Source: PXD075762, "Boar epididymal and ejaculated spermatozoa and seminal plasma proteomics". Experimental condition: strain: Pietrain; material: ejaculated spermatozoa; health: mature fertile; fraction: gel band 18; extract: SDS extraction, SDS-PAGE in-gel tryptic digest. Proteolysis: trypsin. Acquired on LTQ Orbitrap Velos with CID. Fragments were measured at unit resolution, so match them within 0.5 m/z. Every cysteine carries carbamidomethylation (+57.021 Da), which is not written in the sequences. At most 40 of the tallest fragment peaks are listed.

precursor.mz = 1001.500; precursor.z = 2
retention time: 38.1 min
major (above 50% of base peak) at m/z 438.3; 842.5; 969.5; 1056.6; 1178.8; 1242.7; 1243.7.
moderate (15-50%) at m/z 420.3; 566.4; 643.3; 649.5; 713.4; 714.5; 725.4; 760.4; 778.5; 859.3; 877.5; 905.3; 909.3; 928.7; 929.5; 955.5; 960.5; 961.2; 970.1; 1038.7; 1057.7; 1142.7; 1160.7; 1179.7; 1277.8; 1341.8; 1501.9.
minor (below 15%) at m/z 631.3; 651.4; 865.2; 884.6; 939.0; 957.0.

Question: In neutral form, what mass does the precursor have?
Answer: Neutral mass: 2000.985 Da; formula: (m/z − 1.00728) × 2.

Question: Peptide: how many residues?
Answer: Its length is 17 residues.

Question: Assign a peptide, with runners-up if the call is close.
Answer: ALTTNCVWTIEM[+15.9949]KPGHK 0.99

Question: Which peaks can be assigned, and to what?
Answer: 1242.7 -> y10, 438.3 -> y4, 1056.6 -> y9, 842.5 -> y7, 1243.7 -> y10 13C, 1160.7 -> b10, 955.5 -> y8, 713.4 -> y6, 1057.7 -> y9 13C, 928.7 -> b16++, 643.3 -> b6-H2O, 420.3 -> y4-H2O, 859.3 -> y14++, 566.4 -> y5, 1341.8 -> y11, 1501.9 -> y12, 1038.7 -> y9-H2O, 760.4 -> b7, 714.5 -> y6 13C, 1142.7 -> b10-H2O